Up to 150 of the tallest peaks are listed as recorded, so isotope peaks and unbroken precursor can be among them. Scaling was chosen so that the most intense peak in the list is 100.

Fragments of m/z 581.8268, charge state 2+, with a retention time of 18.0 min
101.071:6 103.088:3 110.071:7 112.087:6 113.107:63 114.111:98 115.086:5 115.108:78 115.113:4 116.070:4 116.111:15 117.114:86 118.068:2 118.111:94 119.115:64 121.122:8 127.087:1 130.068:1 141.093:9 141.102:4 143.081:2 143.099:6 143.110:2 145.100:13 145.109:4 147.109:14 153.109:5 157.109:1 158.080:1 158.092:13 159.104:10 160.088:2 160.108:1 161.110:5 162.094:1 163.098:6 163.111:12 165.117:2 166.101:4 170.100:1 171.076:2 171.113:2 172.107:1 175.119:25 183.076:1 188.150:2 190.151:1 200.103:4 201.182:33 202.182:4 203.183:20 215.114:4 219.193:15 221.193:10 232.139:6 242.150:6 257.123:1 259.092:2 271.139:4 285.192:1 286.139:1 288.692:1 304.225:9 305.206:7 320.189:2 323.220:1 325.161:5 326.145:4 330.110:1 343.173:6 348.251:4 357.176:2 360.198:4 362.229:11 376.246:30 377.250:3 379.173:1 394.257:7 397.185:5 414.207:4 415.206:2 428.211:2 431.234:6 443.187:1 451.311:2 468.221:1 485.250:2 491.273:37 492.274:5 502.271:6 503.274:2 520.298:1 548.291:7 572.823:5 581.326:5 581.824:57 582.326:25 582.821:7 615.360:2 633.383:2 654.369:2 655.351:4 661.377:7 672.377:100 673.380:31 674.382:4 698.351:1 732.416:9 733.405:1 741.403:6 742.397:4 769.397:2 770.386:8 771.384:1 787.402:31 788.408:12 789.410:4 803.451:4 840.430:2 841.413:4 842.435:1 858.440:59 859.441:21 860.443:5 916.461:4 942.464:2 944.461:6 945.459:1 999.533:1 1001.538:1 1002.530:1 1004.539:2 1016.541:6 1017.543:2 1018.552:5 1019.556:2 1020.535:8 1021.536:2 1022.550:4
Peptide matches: {"[iTRAQ8plex]-AN[Deamidated]GLAAQGR": "99%"}
Modified residues: an iTRAQ 8-plex tag on the N-terminus and deamidation on N2 | Formula: C41[13C]7H83N16[15N]O16 | Precursor error: -1.6 ppm | Intensity explained: 70% | Cleavages seen: 8 of 8 | Residues the ladder does not order: none
Fragment assignments: {"672.377": "y7", "114.111": "reporter", "118.111": "reporter", "117.114": "reporter", "115.108": "reporter", "119.115": "reporter", "113.107": "reporter", "581.824": "p++", "491.273": "b2", "787.402": "y8", "673.380": "y7 isotope", "376.246": "b1", "582.326": "p++ isotope", "175.119": "y1", "116.111": "reporter", "158.092": "y1-NH3", "788.408": "y8 isotope", "732.416": "b5", "121.122": "reporter", "770.386": "y8-NH3", "661.377": "b4", "548.291": "b3", "502.271": "y5", "242.150": "GLA internal", "431.234": "y4", "343.173": "y3-NH3", "101.071": "immonium Q", "232.139": "y2", "112.087": "immonium R-NH3", "492.274": "b2 isotope", "115.086": "AA-CO internal", "572.823": "p-H2O++", "803.451": "b6", "360.198": "y3", "115.113": "reporter", "348.251": "a1", "414.207": "y4-NH3", "215.114": "y2-NH3", "200.103": "AQ internal", "655.351": "y7-NH3", "674.382": "y7 2nd isotope", "271.139": "AAQ internal", "789.410": "y8 2nd isotope", "377.250": "b1 isotope", "143.081": "AA internal", "357.176": "N[Deamidated]GLA internal", "633.383": "a4", "171.113": "GL internal", "615.360": "y6", "485.250": "y5-NH3", "503.274": "y5 isotope", "257.123": "AQG internal", "172.107": "AQ-CO internal", "157.109": "y1-H2O", "771.384": "y8-NH3 isotope", "520.298": "a3", "286.139": "N[Deamidated]GL internal"}

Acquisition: Organism of origin: Trichinella pseudospiralis. Excretory-secretory products of muscle larvae from three geographic isolates of Trichinella pseudospiralis (Russia, USA, Australia) were compared by iTRAQ-based quantitative proteomics. Each isolate was labelled with two iTRAQ channels, and all six were pooled, so every run holds all isolates. The sample: material: excretory-secretory products of muscle larvae; time: muscle larva stage; isolates mixed: USA, Australia, Russia (2 channels each). Proteins were subjected to digestion with trypsin. Measurements were performed with Q Exactive as the instrument.